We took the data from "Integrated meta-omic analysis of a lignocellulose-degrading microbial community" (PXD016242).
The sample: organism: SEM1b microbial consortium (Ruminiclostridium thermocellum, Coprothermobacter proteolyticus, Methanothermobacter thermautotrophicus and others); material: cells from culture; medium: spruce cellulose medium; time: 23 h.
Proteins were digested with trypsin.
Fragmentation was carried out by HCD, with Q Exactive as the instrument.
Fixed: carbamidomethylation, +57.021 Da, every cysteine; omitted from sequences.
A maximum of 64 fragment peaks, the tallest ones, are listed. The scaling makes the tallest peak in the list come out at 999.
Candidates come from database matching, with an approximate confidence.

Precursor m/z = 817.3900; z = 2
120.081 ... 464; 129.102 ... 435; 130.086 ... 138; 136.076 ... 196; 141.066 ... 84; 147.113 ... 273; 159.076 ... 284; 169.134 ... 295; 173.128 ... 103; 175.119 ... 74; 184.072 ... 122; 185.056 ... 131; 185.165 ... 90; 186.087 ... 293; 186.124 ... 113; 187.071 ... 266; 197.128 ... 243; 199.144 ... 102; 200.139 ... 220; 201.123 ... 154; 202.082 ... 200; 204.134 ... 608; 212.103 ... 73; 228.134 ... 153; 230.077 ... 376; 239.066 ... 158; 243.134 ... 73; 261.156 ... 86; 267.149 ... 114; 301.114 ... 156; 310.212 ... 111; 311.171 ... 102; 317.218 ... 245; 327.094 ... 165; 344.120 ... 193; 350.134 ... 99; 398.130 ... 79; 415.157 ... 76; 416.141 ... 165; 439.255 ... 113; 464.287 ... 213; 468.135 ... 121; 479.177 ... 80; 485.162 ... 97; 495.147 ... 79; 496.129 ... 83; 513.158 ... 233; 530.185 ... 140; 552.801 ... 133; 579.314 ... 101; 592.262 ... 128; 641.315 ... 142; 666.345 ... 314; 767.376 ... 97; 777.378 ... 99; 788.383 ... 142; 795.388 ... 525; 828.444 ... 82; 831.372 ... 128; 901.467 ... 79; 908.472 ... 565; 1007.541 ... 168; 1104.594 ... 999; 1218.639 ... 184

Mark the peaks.
147.113,y1
204.134,y2
317.218,y3
464.287,y4
579.314,y5
666.345,y6
795.388,y7
908.472,y8
1007.541,y9
1104.594,y10
552.801,y10++
1218.639,y11
187.071,b2
301.114,b3
416.141,b4
530.185,b5
129.102,y1-H2O
130.086,y1-NH3
186.124,y2-H2O
777.378,y7-H2O
398.130,b4-H2O
513.158,b5-NH3
159.076,a2
169.134,int PV-CO
186.087,int AN
197.128,int PV
202.082,int NN(+0.98)-CO
212.103,int NP
230.077,int NN(+0.98)
243.134,int IE
310.212,int PVI
311.171,int NPV
344.120,int NN(+0.98)N
350.134,int SDF
415.157,int ANN(+0.98)N
439.255,int PVIE
479.177,int ESDF
641.315,int PVIESD
120.081,immonium F

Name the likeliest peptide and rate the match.
  DANN(+0.98)NPVIESDFIGK (confidence 0.85)
  DANNN(+0.98)PVIESDFIGK (confidence 0.05)
  DAN(+0.98)NNPVIESDFIGK (confidence 0.05)
The doubt is over which residue is modified.

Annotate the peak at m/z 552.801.
m/z 552.801 is labelled y10++, which refers to the last 10 residues (PVIESDFIGK), charge 2+.

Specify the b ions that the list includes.
b2, b3, b4 and b5.

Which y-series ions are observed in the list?
y1, y2, y3, y4, y5, y6, y7, y8, y9, y10 and y11.

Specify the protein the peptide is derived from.
Lipoprotein (Cthe_1098, A3DEF1, Acetivibrio thermocellus), residues 126 to 140.